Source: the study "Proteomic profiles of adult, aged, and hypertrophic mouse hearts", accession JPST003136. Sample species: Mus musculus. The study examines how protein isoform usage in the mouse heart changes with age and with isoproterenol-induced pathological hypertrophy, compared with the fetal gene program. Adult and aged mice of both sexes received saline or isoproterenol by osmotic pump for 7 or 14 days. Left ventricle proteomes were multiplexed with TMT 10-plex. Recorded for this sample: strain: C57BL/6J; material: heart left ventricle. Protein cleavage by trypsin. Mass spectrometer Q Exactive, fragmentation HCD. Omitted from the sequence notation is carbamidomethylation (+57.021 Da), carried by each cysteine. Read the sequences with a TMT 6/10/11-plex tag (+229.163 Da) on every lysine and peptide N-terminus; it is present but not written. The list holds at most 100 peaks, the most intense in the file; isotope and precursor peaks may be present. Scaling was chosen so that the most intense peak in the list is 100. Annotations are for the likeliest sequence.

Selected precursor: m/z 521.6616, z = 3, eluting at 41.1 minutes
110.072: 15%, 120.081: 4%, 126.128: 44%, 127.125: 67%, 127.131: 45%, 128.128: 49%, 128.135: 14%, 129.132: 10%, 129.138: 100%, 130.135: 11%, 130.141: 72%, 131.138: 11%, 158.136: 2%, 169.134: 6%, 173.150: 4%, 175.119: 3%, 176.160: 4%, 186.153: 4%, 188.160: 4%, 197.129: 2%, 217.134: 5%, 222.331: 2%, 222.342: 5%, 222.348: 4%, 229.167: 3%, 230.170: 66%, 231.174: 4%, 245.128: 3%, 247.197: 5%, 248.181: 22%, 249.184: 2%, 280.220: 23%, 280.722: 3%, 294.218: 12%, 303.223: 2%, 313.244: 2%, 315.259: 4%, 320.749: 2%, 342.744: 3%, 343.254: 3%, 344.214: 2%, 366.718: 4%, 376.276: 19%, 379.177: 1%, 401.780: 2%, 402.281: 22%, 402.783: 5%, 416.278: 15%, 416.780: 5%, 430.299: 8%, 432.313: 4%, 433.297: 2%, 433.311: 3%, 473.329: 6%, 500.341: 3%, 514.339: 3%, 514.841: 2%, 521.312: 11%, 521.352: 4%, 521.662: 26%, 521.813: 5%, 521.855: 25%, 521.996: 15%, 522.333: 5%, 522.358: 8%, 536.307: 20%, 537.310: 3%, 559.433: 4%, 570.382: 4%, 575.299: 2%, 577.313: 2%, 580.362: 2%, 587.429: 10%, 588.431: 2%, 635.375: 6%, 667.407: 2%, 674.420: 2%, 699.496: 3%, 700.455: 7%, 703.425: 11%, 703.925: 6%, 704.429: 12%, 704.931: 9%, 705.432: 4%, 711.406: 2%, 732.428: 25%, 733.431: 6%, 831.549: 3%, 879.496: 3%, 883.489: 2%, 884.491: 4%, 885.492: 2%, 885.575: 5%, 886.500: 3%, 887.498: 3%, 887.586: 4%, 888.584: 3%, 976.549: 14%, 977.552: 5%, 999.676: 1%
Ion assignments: y1+ (376.276), y2+ (536.307), y3+ (635.375), y4+ (732.428), y4++ (366.718), y5+ (879.496), y6+ (976.549), b1+ (587.429), b1++ (294.218), b2++ (342.744), b3+ (831.549), b3++ (416.278), b5++ (514.339), a1+ (559.433), parent+++ (521.662), F immonium (120.081), tag ion (230.170), tag reporter (126.128), tag reporter (127.125), tag reporter (127.131), tag reporter (128.128), tag reporter (128.135), tag reporter (129.132), tag reporter (129.138), tag reporter (130.135), tag reporter (130.141), tag reporter (131.138), tag ion isotope (231.174), b3++ isotope (416.780), b5++ isotope (514.841), parent+++ isotope (521.996), parent+++ 2nd isotope (522.333), y2+ isotope (537.310), b1+ isotope (588.431), y4+ isotope (733.431), y6+ isotope (977.552)
Candidate sequences:
1) KPFPVCK (99%)
Mass error: +0.4 ppm; Observed mass: 1561.963 Da; Specificity: one end was not made by the enzyme